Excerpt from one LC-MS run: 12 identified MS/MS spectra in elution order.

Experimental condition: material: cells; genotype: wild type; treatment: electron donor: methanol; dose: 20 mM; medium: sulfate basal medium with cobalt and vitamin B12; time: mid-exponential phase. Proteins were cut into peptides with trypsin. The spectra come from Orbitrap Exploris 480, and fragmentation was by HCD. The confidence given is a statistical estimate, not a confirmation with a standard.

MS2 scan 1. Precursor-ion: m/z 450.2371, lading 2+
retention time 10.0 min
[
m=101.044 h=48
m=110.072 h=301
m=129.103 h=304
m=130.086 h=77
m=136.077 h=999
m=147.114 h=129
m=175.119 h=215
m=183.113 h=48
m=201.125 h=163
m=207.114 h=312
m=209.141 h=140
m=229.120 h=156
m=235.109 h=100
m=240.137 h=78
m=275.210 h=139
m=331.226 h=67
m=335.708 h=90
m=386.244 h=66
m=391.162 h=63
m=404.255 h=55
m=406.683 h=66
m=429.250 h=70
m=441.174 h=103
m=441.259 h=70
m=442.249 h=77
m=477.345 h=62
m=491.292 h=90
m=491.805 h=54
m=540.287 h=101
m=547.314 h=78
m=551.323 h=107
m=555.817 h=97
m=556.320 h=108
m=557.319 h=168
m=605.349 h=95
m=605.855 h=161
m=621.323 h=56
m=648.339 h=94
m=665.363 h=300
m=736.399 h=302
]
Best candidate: YANFEKK
Confidence: 0.99
PTMs: none; From protein: Large ribosomal subunit protein bL31 (rpmE, A0A4P6HJX7)
Peak identities: 129.103 (y1-H2O) | 130.086 (y1-NH3) | 136.077 (immonium Y) | 147.114 (y1) | 207.114 (a2) | 235.109 (b2) | 275.210 (y2) | 386.244 (y3-H2O) | 391.162 (int NFE) | 404.255 (y3) | 551.323 (y4) | 648.339 (y5-NH3) | 665.363 (y5) | 736.399 (y6)

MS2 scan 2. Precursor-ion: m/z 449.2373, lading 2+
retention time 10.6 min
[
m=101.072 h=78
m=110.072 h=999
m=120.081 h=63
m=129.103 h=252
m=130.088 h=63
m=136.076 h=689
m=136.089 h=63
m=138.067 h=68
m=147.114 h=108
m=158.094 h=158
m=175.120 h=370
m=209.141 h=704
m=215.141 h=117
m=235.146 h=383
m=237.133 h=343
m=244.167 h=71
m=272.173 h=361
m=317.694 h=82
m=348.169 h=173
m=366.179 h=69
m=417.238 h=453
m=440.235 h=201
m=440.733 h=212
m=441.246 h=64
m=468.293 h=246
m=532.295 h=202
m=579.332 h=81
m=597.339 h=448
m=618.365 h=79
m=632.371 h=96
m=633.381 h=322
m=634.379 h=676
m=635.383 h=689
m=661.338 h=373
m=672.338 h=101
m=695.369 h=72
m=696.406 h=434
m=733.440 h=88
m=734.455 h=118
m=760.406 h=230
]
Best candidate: HVEPM[Oxidation]LR
Confidence: 0.99
PTMs: oxidation on M5; From protein: 2-oxoacid:acceptor oxidoreductase subunit alpha (C3Y92_08655, A0A4P6HJK0)
Peak identities: 110.072 (immonium H) | 158.094 (y1-NH3) | 175.120 (y1) | 209.141 (a2) | 237.133 (b2) | 348.169 (b3-H2O) | 366.179 (b3) | 417.238 (precursor-CH4SO(2+)) | 440.235 (precursor-H2O(2+)) | 440.733 (precursor-H2O(2+)+i) | 468.293 (y4-CH4SO) | 532.295 (y4) | 597.339 (y5-CH4SO) | 661.338 (y5) | 696.406 (y6-CH4SO) | 760.406 (y6)

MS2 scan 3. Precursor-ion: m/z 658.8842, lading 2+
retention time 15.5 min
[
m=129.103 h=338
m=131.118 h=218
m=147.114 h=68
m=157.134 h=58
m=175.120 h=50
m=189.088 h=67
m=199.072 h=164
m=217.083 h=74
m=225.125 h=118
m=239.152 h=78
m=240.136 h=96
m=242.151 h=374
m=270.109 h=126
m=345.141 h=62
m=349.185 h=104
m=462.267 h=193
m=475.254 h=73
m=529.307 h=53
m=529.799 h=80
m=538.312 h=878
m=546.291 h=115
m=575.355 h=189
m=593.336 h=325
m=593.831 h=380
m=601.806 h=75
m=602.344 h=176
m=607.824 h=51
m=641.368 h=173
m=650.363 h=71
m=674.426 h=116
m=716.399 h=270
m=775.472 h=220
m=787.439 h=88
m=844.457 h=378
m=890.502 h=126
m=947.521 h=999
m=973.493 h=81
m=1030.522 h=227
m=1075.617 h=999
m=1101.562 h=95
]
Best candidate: IQKGDTVILSSR
Confidence: 0.99
PTMs: none; From protein: Ribonuclease J (rnj, A0A4P6HYH5)
Peak identities: 175.120 (y1) | 225.125 (b2-NH3) | 242.151 (b2) | 349.185 (y3) | 462.267 (y4) | 529.307 (y10-H2O(2+)) | 529.799 (y10-NH3(2+)) | 538.312 (y10(2+)) | 575.355 (y5) | 593.336 (y11-H2O(2+)) | 593.831 (y11-NH3(2+)) | 602.344 (y11(2+)) | 674.426 (y6) | 775.472 (y7) | 890.502 (y8) | 947.521 (y9) | 1075.617 (y10)
Further peaks fit a co-eluting peptide: DTAGEGAGLAGEAAK, charge 2, m/z 659.32; its peaks: 147.114 (y1) | 217.083 (b2) | 345.141 (b4) | 475.254 (y5) | 546.291 (y6) | 716.399 (y8) | 787.439 (y9) | 844.457 (y10) | 1030.522 (y12) | 1101.562 (y13)

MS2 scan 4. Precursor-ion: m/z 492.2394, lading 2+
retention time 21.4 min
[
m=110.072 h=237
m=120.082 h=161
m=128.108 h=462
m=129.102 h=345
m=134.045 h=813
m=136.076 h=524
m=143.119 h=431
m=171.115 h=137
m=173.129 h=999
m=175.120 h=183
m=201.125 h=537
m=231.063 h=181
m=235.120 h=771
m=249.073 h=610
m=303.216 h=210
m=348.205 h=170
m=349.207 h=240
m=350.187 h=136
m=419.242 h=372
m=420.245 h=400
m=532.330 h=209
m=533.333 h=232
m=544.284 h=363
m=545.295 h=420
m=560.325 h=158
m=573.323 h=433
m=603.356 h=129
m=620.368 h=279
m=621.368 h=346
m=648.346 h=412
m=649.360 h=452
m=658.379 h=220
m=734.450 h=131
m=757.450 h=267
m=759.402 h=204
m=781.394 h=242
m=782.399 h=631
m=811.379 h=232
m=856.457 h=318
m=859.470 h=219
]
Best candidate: ATYGMDIGR
Confidence: 0.90
PTMs: none
Peak identities: 136.076 (immonium Y) | 175.120 (y1) | 811.379 (y7)

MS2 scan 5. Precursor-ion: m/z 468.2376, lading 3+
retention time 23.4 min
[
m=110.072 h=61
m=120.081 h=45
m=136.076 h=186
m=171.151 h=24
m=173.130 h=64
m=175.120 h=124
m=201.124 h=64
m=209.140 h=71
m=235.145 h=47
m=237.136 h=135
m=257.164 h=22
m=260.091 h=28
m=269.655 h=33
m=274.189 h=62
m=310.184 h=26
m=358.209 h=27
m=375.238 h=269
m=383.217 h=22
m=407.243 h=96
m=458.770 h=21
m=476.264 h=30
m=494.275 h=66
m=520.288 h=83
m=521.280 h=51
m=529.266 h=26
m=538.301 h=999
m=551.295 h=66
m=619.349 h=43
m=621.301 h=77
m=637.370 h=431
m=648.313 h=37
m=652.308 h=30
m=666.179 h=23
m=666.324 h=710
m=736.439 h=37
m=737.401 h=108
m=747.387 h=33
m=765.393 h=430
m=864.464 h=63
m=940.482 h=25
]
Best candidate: VTDFSSFVHAHR
Confidence: 0.90
PTMs: none; From protein: Iron-sulfur cluster-binding protein (SAMN02745219_00336, A0A1M6B7J8)
Peak identities: 110.072 (immonium H) | 120.081 (immonium F) | 173.130 (a2) | 175.120 (y1) | 201.124 (b2) | 383.217 (y3) | 619.349 (y5) | 652.308 (y11(2+)) | 940.482 (y8)
Further peaks fit a co-eluting peptide: HVGLSGDVVYTVR, charge 3, m/z 467.92; its peaks: 237.136 (b2) | 274.189 (y2) | 375.238 (y3) | 407.243 (b4) | 494.275 (b5) | 538.301 (y4) | 551.295 (b6) | 637.370 (y5) | 666.324 (b7) | 736.439 (y6) | 765.393 (b8) | 864.464 (b9)

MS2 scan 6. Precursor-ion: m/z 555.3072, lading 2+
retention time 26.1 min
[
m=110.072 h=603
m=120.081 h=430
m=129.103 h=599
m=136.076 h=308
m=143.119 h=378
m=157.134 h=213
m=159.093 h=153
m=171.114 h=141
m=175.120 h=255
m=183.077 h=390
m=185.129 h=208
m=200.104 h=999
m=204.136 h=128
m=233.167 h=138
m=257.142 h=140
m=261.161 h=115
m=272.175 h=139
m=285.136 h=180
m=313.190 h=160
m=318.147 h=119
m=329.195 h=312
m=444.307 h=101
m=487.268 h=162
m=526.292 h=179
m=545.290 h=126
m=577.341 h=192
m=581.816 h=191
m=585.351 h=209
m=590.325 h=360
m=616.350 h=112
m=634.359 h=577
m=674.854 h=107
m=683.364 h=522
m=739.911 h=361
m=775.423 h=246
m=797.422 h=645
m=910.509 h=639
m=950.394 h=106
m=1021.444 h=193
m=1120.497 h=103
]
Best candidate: AQLYGPYLGK
Confidence: 0.99
PTMs: none; From protein: ABC transporter substrate-binding protein (C3Y92_12870, A0A4P6HPP9)
Peak identities: 129.103 (y1-H2O) | 136.076 (immonium Y) | 183.077 (b2-NH3) | 200.104 (b2) | 204.136 (y2) | 313.190 (b3) | 318.147 (int YGP) | 577.341 (y5) | 634.359 (y6) | 797.422 (y7) | 910.509 (y8)

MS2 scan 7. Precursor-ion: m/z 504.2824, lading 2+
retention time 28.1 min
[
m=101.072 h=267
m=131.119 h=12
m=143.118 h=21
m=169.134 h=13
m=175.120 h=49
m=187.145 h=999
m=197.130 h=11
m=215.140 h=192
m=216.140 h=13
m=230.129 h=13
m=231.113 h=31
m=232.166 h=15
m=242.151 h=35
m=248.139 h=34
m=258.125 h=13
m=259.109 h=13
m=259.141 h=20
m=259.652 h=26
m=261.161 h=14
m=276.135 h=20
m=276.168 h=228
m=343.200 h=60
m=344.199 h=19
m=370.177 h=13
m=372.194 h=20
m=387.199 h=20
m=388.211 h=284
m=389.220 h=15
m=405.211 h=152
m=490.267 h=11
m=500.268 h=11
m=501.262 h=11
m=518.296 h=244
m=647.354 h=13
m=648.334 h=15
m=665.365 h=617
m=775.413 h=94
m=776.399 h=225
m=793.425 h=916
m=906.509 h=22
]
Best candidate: TLQFLETR
Confidence: 0.99
PTMs: none; From protein: MBL fold metallo-hydrolase (C3Y92_04040, A0A4P6HJ40)
Peak identities: 101.072 (immonium Q) | 175.120 (y1) | 187.145 (a2) | 197.130 (b2-H2O) | 215.140 (b2) | 242.151 (int LQ) | 248.139 (int QF-CO) | 259.141 (y2-NH3) | 259.652 (y4(2+)) | 261.161 (int FL) | 276.135 (int QF) | 276.168 (y2) | 343.200 (b3) | 387.199 (y3-H2O) | 388.211 (y6-H2O(2+)) | 389.220 (int LQF) | 405.211 (y3) | 490.267 (b4) | 518.296 (y4) | 647.354 (y5-H2O) | 648.334 (y5-NH3) | 665.365 (y5) | 775.413 (y6-H2O) | 776.399 (y6-NH3) | 793.425 (y6) | 906.509 (y7)

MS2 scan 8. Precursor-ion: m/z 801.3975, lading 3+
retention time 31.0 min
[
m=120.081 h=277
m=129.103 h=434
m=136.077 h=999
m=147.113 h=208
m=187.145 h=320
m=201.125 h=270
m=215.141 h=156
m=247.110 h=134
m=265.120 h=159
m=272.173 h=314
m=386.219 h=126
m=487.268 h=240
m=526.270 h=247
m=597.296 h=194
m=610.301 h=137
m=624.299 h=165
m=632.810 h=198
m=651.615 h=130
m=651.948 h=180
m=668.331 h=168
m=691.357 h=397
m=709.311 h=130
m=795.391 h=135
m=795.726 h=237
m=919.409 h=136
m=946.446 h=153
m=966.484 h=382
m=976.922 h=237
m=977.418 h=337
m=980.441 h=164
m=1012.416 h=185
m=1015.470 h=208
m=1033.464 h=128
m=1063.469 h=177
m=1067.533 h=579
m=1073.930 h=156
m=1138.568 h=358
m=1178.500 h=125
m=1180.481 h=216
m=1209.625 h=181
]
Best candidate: VRDGKDGFGFNAATGEYEDLIK
Confidence: 0.90
PTMs: none; From protein: Chaperonin GroEL (groL, A0A4V0YRB5)
Peak identities: 120.081 (immonium F) | 129.103 (y1-H2O) | 136.077 (immonium Y) | 147.113 (y1) | 187.145 (y3(2+)) | 597.296 (b11(2+)) | 624.299 (b12-NH3(2+)) | 632.810 (b12(2+)) | 668.331 (b13(2+)) | 795.391 (precursor-H2O(3+)) | 795.726 (precursor-NH3(3+)) | 966.484 (y8) | 1067.533 (y9) | 1138.568 (y10)

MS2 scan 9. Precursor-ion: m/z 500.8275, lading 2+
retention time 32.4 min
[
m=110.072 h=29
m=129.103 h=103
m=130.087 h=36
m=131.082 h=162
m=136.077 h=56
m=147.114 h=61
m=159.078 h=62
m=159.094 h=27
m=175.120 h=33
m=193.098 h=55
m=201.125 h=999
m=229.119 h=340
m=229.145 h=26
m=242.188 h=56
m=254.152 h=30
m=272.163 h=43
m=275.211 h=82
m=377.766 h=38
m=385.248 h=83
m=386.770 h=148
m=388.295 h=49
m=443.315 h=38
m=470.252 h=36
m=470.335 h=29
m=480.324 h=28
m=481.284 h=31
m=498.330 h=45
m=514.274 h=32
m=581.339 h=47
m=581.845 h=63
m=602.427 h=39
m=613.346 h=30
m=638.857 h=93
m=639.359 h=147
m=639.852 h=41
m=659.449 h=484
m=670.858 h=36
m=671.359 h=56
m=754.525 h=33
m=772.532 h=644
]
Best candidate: DILGTLLKK
Confidence: 0.99
PTMs: none; From protein: CBS domain-containing protein (C3Y92_08170, A0A4P6HKP3)
Peak identities: 129.103 (y1-H2O) | 130.087 (y1-NH3) | 131.082 (int GT-CO) | 147.114 (y1) | 159.078 (int GT) | 201.125 (a2) | 229.119 (b2) | 242.188 (int LK) | 254.152 (int LGT-H2O) | 272.163 (int LGT) | 275.211 (y2) | 377.766 (y7-H2O(2+)) | 385.248 (int ILGT) | 386.770 (y7(2+)) | 388.295 (y3) | 443.315 (y8(2+)) | 602.427 (y5) | 659.449 (y6) | 754.525 (y7-H2O) | 772.532 (y7)

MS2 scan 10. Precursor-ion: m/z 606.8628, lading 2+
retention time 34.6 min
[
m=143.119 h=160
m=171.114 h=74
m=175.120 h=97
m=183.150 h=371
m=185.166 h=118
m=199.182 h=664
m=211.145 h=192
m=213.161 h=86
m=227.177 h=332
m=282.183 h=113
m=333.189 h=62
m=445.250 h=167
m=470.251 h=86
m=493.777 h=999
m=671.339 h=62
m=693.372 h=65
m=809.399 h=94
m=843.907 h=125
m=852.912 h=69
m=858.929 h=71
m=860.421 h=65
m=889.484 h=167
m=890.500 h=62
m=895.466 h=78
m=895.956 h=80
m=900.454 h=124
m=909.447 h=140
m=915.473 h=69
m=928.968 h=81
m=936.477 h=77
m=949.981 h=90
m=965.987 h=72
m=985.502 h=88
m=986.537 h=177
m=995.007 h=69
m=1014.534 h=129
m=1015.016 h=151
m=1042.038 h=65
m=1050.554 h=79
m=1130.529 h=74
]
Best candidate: ILPPVGNFLSR
Confidence: 0.90
PTMs: none; From protein: Demethylmenaquinone methyltransferase (menG, A0A4P6HPX6)
Peak identities: 175.120 (y1) | 183.150 (int LP-CO) | 199.182 (a2) | 211.145 (int LP) | 227.177 (b2) | 445.250 (y8(2+)) | 493.777 (y9(2+)) | 693.372 (y6)

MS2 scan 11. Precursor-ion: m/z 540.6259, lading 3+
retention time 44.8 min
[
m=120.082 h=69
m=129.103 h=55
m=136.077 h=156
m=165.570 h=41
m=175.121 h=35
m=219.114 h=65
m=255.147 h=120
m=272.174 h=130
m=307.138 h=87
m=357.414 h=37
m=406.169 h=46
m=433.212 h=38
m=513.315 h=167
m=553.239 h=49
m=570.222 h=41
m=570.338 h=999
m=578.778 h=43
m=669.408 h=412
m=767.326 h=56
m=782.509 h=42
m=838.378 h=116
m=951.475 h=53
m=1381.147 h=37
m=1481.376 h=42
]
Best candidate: GGGYAFVDAIVGGAIPR
Confidence: 0.99
PTMs: none; From protein: Elongation factor G (C3Y92_19550, A0A4P6HPS9)
Peak identities: 120.082 (immonium F) | 136.077 (immonium Y) | 175.121 (y1) | 219.114 (int AF) | 255.147 (y2-NH3) | 272.174 (y2) | 406.169 (b5) | 433.212 (int AFVD) | 513.315 (y5) | 553.239 (b6) | 570.338 (y6) | 669.408 (y7) | 767.326 (b8) | 838.378 (b9) | 951.475 (b10)

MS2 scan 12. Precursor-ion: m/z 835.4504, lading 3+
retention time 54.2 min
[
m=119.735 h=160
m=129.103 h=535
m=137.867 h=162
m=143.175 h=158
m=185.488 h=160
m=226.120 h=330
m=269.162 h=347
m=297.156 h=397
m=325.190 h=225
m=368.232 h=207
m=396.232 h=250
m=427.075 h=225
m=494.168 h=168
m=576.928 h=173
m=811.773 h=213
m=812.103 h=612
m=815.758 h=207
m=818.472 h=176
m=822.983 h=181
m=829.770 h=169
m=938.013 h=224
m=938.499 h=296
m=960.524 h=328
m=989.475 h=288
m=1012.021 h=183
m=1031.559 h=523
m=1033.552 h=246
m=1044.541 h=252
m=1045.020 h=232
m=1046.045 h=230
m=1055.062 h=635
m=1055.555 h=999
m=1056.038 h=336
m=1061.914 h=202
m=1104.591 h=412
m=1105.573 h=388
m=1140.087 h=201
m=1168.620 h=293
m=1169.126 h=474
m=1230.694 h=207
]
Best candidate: APGAVSFTEAEITAKAEEIILGMR
Confidence: 0.90
PTMs: none; From protein: Damage-control phosphatase ARMT1-like metal-binding domain-containing protein (C3Y92_06435, A0A4P6HJ70)
Peak identities: 226.120 (b3) | 269.162 (a4) | 297.156 (b4) | 325.190 (int PGAV) | 368.232 (a5) | 396.232 (b5) | 829.770 (precursor-NH3(3+)) | 938.013 (y17(2+)) | 960.524 (y8) | 1031.559 (y9) | 1046.045 (y19-H2O(2+)) | 1055.062 (y19(2+)) | 1055.555 (y19(2+)+i) | 1104.591 (y20(2+)) | 1140.087 (y21(2+)) | 1168.620 (y22(2+)) | 1169.126 (y22(2+)+i) | 1230.694 (y11)